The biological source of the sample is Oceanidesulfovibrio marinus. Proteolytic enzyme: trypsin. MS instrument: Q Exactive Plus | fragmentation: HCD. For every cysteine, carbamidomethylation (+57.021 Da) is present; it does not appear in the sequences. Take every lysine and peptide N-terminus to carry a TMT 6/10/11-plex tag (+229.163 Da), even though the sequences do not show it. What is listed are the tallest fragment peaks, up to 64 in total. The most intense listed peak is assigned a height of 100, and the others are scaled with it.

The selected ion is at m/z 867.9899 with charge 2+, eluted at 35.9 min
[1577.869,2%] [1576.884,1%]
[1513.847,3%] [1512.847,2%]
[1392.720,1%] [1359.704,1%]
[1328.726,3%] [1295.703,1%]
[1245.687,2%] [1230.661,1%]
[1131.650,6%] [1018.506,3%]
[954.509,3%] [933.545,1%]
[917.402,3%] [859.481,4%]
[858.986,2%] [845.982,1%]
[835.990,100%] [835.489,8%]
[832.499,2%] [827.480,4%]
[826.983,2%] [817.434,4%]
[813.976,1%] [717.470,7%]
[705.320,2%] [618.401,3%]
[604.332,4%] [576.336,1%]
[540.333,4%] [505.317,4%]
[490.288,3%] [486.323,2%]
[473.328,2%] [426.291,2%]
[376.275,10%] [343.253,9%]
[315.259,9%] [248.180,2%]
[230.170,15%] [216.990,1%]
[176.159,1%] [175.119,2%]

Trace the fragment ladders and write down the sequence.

Since the precursor at m/z 867.9899 has charge 2+, its neutral mass is 1733.965 Da.

For the y series, read from the C-terminus and start from water plus a proton (19.018):
y1 376.275: +357.257 = K(+229.16)
y2 505.317: +129.042 = E
y3 618.401: +113.084 = L/I
y4 717.470: +99.069 = V
y5 832.499: +115.029 = D
y6 933.545: +101.046 = T
y8 1131.650: +198.105 = a gap that fits P + T (order open)
y9 1245.687: +114.037 = N
y10 1392.720: +147.033 = M(+15.99)
MH+ exceeds the last y ion by 342.25, corresponding to L/I with the terminal +229.16

b series, N-terminal residue first, counted from a proton (1.007):
b1 343.253: +342.246 = L/I with the terminal +229.16
b2 490.288: +147.035 = M(+15.99)
b3 604.332: +114.044 = N
b ion 1018.506: +414.174 = an open gap
b ion 1230.661: +212.155 = a gap that fits L/I + V (order open)
b ion 1359.704: +129.043 = E
(MH+ - H2O) less the final b ion: 357.26 = K(+229.16)

So far the sequence reads LM(+15.99)N<gap 198.105>TDVLEK, with masses in place of the unread parts. Mass does not tell L from I, so L stands for either.

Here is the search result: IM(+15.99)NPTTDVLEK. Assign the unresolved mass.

Gap 198.105 -> PT (198.100)
Its calculated mass is 1733.964 Da, and the precursor gives 1733.965.

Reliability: 99%
Annotated peaks:
y_1: 376.275
y_2: 505.317
y_3: 618.401
y_4: 717.470
y_5: 832.499
y_6: 933.545
y_8: 1131.650
y_9: 1245.687
y_10: 1392.720
b_1: 343.253
b_2: 490.288
b_3: 604.332
b_7: 1018.506
b_9: 1230.661
b_10: 1359.704
y_10-64: 1328.726
b_2-64: 426.291
b_3-64: 540.333
b_7-64: 954.509
b_10-64: 1295.703
a_1: 315.259
a_3: 576.336
p-64^2: 835.990
p-18^2: 858.986
p-17^2: 859.481
cleaved tag: 230.170